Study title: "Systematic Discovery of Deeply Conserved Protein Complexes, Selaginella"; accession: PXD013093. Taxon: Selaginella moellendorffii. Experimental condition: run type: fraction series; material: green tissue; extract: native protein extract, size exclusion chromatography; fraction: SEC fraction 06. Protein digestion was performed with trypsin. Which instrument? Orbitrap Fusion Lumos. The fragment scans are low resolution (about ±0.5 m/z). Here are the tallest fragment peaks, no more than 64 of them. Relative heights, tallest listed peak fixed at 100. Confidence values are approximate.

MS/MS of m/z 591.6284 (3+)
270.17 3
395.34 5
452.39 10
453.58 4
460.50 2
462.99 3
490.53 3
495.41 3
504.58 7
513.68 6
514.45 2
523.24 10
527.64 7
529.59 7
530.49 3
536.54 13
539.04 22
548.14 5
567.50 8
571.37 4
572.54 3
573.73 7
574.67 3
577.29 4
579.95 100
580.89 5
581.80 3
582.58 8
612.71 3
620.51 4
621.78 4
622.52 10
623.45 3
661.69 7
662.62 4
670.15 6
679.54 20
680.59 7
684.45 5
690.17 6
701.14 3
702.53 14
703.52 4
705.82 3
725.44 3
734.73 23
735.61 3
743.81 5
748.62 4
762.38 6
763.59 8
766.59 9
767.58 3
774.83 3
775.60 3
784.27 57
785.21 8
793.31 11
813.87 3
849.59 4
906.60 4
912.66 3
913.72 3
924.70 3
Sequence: STVEDGIFGTSGGIGFTK
P(correct): 0.99
Not ruled out: none found
Mods: none
Share of listed intensity explained: 44%
Backbone bonds with an ion: 9 of 17
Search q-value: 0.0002
Observed mass: 1771.863 Da
Stretches of unproven order: S1-T2, V3-I7, G13-I14, F16-K18
Fragment ions: {"395.34": "y3", "452.39": "y4", "453.58": "y4 M+1", "536.54": "y11(2+)", "539.04": "b11-H2O(2+)", "571.37": "b6-H2O", "622.52": "y6", "623.45": "y6 M+1", "679.54": "y7", "680.59": "y7 M+1", "684.45": "b7-H2O", "702.53": "b7", "703.52": "b7 M+1", "734.73": "y15-H2O(2+)", "766.59": "y8", "767.58": "y8 M+1", "784.27": "y16-H2O(2+)", "793.31": "y16(2+)", "906.60": "b9", "924.70": "y10"}